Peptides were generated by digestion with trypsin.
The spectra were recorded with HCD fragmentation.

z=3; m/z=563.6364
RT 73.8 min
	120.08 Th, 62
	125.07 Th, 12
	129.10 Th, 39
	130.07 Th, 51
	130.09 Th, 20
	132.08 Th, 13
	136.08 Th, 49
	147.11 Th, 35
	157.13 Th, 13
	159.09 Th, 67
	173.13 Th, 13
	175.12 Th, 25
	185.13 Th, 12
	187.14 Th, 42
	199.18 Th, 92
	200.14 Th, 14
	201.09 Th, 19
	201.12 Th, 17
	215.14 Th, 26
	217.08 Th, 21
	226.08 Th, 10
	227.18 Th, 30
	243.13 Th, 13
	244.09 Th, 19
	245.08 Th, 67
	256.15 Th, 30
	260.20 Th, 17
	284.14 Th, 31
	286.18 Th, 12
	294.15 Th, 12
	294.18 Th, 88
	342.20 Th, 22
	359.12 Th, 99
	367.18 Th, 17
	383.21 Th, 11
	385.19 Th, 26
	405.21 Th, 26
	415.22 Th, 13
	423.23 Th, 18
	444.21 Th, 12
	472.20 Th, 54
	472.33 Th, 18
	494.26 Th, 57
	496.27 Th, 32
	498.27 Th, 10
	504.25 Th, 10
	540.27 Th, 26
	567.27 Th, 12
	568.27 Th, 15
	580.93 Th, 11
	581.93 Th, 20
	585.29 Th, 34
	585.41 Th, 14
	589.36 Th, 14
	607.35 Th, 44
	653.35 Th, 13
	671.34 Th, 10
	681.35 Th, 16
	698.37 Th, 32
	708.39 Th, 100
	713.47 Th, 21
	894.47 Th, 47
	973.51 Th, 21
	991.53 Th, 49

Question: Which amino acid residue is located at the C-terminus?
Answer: Lysine (K).

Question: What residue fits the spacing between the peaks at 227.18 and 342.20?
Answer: A difference of 115.02 is observed; it matches aspartate (D), residue mass 115.03.

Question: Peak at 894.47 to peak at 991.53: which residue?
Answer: Gap: 97.06 | Match: proline (P) | Residue mass: 97.05

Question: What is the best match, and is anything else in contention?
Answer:
1. LIDENLPWTIAEFK | 99%

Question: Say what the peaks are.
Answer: 147.11 y1 | 294.18 y2 | 423.23 y3 | 494.26 y4 | 607.35 y5 | 708.39 y6 | 894.47 y7 | 991.53 y8 | 496.27 y8++ | 227.18 b2 | 342.20 b3 | 585.29 b5 | 698.37 b6 | 129.10 y1-H2O | 130.09 y1-NH3 | 405.21 y3-H2O | 973.51 y8-H2O | 567.27 b5-H2O | 568.27 b5-NH3 | 681.35 b6-NH3 | 199.18 a2 | 157.13 IA-CO internal | 185.13 IA internal | 187.14 TI-CO internal | 201.09 AE internal | 215.14 TI internal | 217.08 DE-CO internal | 226.08 EN-H2O internal | 244.09 EN internal | 245.08 DE internal | 256.15 PW-CO internal | 284.14 PW internal | 286.18 TIA internal | 359.12 DEN internal | 367.18 PWT-H2O internal | 385.19 PWT internal | 415.22 TIAE internal | 472.20 IDEN internal | 498.27 LPWT internal | 120.08 imm F | 159.09 imm W